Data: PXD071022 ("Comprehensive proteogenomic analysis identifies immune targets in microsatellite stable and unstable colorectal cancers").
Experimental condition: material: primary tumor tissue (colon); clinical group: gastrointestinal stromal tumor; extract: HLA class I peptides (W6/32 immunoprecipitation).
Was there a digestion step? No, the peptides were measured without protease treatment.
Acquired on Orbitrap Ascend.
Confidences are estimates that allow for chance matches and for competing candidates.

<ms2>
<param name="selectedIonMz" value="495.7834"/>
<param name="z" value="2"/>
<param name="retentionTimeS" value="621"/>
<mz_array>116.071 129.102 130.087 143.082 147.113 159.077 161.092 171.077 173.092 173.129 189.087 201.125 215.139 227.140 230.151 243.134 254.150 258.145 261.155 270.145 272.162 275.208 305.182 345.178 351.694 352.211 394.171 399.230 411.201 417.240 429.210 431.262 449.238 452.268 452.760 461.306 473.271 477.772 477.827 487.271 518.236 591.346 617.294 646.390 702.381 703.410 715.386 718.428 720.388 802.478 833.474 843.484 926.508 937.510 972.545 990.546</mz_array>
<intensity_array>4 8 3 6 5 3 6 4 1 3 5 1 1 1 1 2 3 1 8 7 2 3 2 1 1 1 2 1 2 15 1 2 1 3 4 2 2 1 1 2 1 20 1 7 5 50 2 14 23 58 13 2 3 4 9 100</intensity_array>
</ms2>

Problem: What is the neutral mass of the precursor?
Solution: (m/z − 1.00728) × 2 = 989.552 Da.

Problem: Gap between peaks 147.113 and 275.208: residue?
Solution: Difference 128.095, in line with lysine (K) (residue mass 128.095).

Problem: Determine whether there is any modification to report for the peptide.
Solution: No, none to report.

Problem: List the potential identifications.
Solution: STVGGQSVKK, 99%

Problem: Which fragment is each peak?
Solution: 129.10 [y(1)-H2O] | 130.09 [y(1)-NH3] | 147.11 [y(1)] | 161.09 [a(2)] | 171.08 [b(2)-H2O] | 189.09 [b(2)] | 258.15 [int. TVG] | 270.15 [b(3)-H2O] | 275.21 [y(2)] | 345.18 [b(4)] | 352.21 [y(7)^2] | 452.27 [y(9)^2] | 461.31 [y(4)] | 487.27 [precursor-NH3^2] | 617.29 [b(7)] | 646.39 [y(6)] | 703.41 [y(7)] | 802.48 [y(8)]
Probably co-isolated: SAIEGTKSAK (2+, m/z 496.27): 159.08 [b(2)] | 272.16 [b(3)] | 305.18 [y(3)] | 591.35 [y(6)] | 720.39 [y(7)] | 833.47 [y(8)]